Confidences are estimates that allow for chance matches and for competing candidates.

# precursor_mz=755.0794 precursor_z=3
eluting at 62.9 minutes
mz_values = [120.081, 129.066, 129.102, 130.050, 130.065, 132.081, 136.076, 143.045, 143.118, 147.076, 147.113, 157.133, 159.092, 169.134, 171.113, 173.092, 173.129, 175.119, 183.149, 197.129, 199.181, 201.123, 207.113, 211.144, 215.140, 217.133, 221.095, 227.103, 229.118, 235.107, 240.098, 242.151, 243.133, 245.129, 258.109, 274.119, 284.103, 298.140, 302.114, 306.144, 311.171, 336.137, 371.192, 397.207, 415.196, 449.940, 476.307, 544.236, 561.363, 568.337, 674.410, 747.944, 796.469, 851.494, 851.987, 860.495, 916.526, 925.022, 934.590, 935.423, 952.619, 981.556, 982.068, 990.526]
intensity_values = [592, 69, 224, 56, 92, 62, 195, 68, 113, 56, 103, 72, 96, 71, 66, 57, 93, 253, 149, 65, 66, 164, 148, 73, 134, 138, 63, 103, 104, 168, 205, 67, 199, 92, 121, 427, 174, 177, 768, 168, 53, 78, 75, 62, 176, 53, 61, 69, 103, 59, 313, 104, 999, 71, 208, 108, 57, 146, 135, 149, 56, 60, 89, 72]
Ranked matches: {"DWLEQPFPEAVPSLRPLLR": "99%"}
Modifications: none
Monoisotopic mass: 2262.2161 Da
Matched intensity: 74%
Bonds covered: 9 of 18
From protein: Membrane-bound acylglycerophosphatidylinositol O-acyltransferase MBOAT7 (Mboat7, Q8CHK3)
Protein positions: 175-193
Species: Mus musculus
Observed mass: 2262.216 Da
Termini: one end was not made by the enzyme
Labelled peaks: 175.119 y(1) | 476.307 y(8)^2+ | 561.363 y(10)^2+ | 674.410 y(12)^2+ | 747.944 y(13)^2+ | 796.469 y(14)^2+ | 860.495 y(15)^2+ | 925.022 y(16)^2+ | 981.556 y(17)^2+ | 302.114 b(2) | 415.196 b(3) | 544.236 b(4) | 934.590 y(8)-NH3 | 851.494 y(15)-H2O^2+ | 851.987 y(15)-NH3^2+ | 284.103 b(2)-H2O | 274.119 a(2) | 143.118 int AV-CO | 169.134 int VP-CO | 171.113 int AV | 173.129 int SL-CO | 183.149 int PL-CO | 197.129 int VP | 201.123 int SL | 211.144 int PL | 215.140 int LE-CO | 217.133 int PF-CO | 227.103 int PE | 240.098 int EQ-H2O | 243.133 int LE | 245.129 int PF | 258.109 int EQ | 298.140 int PEA | 371.192 int LEQ | 397.207 int PEAV | 120.081 imm F | 159.092 imm W

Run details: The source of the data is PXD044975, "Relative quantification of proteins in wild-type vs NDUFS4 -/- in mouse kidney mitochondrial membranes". The sample was obtained from Mus musculus. Recorded for this sample: material: kidney mitochondrial membranes; genotype: wild type; health: healthy; time: age 4-5 weeks. Proteins were cut into peptides with trypsin. Instrument: Q Exactive HF; fragmentation: HCD.